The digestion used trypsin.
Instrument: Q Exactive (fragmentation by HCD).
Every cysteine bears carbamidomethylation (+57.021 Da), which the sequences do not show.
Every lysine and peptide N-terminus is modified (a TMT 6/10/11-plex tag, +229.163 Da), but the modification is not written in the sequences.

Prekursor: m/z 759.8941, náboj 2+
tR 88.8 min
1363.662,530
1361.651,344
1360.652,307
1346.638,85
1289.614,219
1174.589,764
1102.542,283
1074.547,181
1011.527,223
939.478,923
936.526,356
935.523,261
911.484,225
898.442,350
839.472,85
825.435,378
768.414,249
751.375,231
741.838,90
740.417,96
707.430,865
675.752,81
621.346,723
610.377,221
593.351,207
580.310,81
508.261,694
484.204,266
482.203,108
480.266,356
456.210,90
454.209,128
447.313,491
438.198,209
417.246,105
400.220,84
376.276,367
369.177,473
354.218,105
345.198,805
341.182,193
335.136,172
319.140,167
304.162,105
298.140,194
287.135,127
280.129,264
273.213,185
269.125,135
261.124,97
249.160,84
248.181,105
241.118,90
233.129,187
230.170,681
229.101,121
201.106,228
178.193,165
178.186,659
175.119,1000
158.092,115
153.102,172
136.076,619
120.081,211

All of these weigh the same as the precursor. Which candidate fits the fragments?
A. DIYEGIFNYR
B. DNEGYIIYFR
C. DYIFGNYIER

Choice C (DYIFGNYIER).

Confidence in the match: near certain
Assigned peaks:
- immonium F, 120.081
- immonium Y, 136.076
- y1-NH3, 158.092
- y1, 175.119
- tag ion, 230.170
- y2-NH3, 287.135
- y2, 304.162
- int(FGN), 319.140
- int(GNY), 335.136
- b1, 345.198
- y3-NH3, 400.220
- y3, 417.246
- a2, 480.266
- int(FGNY), 482.203
- b2, 508.261
- y4, 580.310
- a3, 593.351
- b3, 621.346
- a4, 740.417
- y6, 751.375
- b4, 768.414
- b5, 825.435
- y7, 898.442
- a6, 911.484
- b6, 939.478
- y8, 1011.527
- a7, 1074.547
- b7, 1102.542
- y9, 1174.589